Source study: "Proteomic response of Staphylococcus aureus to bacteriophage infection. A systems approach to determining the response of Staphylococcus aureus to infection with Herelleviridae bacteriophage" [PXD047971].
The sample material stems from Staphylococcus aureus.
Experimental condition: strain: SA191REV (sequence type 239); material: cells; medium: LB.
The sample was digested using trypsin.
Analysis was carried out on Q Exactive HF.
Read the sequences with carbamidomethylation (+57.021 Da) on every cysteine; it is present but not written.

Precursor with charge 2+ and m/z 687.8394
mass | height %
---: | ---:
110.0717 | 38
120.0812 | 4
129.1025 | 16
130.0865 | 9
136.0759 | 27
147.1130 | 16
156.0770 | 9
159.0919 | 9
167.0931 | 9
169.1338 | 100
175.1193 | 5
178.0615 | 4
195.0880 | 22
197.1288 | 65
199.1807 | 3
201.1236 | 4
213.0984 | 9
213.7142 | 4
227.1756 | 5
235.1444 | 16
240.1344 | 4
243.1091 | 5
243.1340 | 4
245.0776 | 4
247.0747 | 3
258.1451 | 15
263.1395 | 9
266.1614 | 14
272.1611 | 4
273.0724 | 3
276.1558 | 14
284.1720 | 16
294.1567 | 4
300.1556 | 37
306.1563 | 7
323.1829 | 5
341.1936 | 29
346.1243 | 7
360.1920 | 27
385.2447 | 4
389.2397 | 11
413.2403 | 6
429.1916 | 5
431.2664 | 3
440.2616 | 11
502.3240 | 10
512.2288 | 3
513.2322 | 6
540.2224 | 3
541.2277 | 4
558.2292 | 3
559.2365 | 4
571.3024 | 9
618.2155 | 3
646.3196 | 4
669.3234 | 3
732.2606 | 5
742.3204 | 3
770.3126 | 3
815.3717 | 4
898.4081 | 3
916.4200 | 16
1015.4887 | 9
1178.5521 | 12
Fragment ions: 110.07 is immonium H | 129.10 is y1-18 | 130.09 is y1-17 | 136.08 is immonium Y | 147.11 is y1 | 167.09 is int GH-28 | 169.13 is a2 | 195.09 is int GH | 197.13 is b2 | 201.12 is int VT | 235.14 is int VY-28 | 245.08 is int ED | 247.07 is int DM | 263.14 is int VY | 266.16 is y2-18 | 284.17 is y2 | 294.16 is int VGH | 323.18 is y3-18 | 341.19 is y3 | 346.12 is int TED | 360.19 is b3 | 440.26 is y4 | 571.30 is y5 | 815.37 is y7 | 898.41 is y8-18 | 916.42 is y8 | 1015.49 is y9 | 1178.55 is y10
Proposed sequence: PVYVTEDMVGHK
Est. probability: 0.99
Chemical formula: C61H95N15O19S; Monoisotopic mass: 1373.6649 Da; Share of listed intensity explained: 69%; Cleavages seen: 9 of 11; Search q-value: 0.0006; From protein: Small ribosomal subunit protein uS19 (rpsS, P66493); Protein positions: 59-70; Observed mass: 1373.664 Da; Cleavage: one end was not made by the enzyme; Order not fixed by the main ion series: P1-V2, E6-D7